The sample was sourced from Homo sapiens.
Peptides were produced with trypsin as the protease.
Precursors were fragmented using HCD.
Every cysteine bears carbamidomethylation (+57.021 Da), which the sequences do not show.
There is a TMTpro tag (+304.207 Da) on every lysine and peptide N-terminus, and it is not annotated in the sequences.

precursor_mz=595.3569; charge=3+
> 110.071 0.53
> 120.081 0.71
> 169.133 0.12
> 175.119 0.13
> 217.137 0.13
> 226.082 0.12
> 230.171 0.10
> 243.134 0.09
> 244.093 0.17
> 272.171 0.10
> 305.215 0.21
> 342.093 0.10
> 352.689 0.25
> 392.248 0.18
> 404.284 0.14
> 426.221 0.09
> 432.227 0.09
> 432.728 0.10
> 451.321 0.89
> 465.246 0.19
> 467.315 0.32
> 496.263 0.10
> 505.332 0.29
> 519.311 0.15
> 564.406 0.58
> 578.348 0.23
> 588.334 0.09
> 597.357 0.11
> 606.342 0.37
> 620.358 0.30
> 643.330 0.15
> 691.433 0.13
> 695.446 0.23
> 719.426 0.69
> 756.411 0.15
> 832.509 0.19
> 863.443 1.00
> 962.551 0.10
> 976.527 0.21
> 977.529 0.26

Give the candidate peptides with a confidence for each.
SLDQDLLMLK - secure, 99%

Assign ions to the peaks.
  305.215 cleaved tag
  392.248 b1
  451.321 y1
  505.332 b2
  564.406 y2
  620.358 b3
  695.446 y3
  863.443 b5
  976.527 b6
  977.529 b6 isotope

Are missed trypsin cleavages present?
It has none.